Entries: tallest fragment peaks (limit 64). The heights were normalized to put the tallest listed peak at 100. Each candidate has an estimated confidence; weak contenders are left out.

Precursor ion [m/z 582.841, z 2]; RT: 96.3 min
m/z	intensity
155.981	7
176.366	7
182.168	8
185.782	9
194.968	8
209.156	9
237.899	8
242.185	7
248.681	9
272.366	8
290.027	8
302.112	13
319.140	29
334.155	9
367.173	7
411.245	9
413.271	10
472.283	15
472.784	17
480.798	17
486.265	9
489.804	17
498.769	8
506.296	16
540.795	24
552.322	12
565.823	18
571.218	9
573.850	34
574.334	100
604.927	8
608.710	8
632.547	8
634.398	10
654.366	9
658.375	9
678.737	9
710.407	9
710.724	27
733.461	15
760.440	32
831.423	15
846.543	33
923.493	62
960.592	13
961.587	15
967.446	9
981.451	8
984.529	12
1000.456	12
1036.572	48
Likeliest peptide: KLYTKVINW
Certainty: 99%
Modified residues: none; Formula: C57H89N13O13; Bond coverage: 8 of 8; Protein: Influenza virus NS1A-binding protein (IVNS1ABP, Q9Y6Y0); Residues: 193-201; Organism: Homo sapiens; Neutral mass: 1163.667 Da
Peaks accounted for: parent-NH3 2+ at 574.334, y7 at 923.493, y8 at 1036.572, b7 at 846.543, y6 at 760.440, y2 at 319.140, b8 2+ at 480.798, b8-NH3 2+ iso1 at 472.784, b4 at 506.296, b6 at 733.461, b8 iso1 at 961.587, b8-NH3 2+ at 472.283, y2-NH3 at 302.112, b8 at 960.592, b5 at 634.398, b2 at 242.185

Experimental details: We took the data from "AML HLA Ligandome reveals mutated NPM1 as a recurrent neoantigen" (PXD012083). The sample was prepared from Homo sapiens. Prep note: protease digestion skipped. Which fragmentation method? CID.